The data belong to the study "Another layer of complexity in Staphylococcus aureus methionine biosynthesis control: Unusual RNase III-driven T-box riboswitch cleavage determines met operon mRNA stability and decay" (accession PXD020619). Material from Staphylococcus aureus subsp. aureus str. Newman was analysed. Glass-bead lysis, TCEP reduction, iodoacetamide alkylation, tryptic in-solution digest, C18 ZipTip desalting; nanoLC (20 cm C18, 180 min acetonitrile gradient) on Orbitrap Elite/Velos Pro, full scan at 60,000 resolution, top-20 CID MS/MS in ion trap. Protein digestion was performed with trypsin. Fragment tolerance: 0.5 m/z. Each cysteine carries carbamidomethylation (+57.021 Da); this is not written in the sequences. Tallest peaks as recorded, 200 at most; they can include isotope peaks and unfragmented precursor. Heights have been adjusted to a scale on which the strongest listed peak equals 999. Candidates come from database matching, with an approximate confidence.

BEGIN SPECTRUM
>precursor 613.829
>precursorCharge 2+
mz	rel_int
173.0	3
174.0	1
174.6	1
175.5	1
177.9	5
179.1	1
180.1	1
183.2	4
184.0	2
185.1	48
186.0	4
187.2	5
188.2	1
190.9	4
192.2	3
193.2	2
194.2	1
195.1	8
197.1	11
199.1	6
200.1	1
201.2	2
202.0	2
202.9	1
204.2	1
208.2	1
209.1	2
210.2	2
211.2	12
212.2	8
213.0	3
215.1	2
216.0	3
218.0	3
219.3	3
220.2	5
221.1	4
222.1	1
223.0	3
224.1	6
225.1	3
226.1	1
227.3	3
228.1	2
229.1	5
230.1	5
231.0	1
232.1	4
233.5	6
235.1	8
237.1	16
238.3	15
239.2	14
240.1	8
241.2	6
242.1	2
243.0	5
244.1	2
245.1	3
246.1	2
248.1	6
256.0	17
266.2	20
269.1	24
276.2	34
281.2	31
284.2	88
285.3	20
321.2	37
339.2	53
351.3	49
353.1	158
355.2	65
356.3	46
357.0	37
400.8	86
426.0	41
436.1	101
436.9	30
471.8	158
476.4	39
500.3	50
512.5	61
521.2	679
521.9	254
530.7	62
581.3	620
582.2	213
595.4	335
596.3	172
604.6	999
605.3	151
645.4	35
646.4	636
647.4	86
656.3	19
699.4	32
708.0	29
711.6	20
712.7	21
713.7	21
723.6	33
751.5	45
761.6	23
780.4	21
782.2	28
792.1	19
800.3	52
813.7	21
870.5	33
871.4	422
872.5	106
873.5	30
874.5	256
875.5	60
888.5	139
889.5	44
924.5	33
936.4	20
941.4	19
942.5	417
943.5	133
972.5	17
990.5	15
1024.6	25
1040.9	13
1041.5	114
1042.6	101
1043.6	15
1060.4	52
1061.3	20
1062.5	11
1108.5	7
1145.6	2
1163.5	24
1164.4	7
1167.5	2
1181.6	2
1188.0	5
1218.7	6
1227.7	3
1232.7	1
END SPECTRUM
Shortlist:
  R[+10.0083]ADIDGLHPGR[+10.0083] (0.99)
Explained intensity: 52%
Bond coverage: 6 of 10
Neutral mass: 1225.643 Da
Ion assignments:
y1 185.1
y3-18 321.2
y3 339.2
b3 353.1
y4 476.4
b10(2+) or y10-18(2+) 521.9
y10(2+) 530.7
b5 581.3
b5 isotope 582.2
p-18(2+) 604.6
y6 646.4
y6 isotope 647.4
b7 751.5
b8-18 870.5
b8-17 871.4
b8-17 isotope 872.5
y8 874.5
y8 isotope 875.5
b8 888.5
b8 isotope 889.5
b10-18 1024.6